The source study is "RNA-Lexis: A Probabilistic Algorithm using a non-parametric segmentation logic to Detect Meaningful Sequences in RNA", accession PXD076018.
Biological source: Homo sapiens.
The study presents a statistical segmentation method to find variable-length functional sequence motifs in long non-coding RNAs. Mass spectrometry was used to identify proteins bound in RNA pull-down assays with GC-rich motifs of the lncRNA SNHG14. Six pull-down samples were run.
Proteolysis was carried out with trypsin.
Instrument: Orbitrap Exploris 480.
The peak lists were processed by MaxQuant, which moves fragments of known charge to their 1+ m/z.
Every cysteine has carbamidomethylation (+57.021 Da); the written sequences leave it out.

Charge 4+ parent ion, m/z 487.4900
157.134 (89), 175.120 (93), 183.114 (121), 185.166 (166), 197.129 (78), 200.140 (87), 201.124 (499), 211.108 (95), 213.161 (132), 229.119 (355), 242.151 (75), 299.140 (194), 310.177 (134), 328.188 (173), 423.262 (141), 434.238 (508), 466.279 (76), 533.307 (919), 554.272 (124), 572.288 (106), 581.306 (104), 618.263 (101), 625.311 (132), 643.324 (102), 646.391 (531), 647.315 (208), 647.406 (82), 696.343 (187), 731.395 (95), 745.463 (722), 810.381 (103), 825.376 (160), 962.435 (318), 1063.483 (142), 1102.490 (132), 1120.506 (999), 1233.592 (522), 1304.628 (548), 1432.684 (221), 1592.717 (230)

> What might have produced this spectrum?
1. QLLCGAAIGTHEDDKYR - 0.99

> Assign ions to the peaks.
y_1: 175.120
y_3: 466.279
y_4: 581.306
y_6: 825.376
y_7: 962.435
y_8: 1063.483
y_9: 1120.506
y_10: 1233.592
y_11: 1304.628
y_13: 1432.684
y_14: 1592.717
b_2: 242.151
b_5: 572.288
b_6: 643.324
y_9-H2O: 1102.490
b_5-H2O: 554.272
b_6-H2O: 625.311

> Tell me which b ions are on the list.
b2, b5 and b6.

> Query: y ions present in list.
y1, y3, y4, y6, y7, y8, y9, y10, y11, y13 and y14.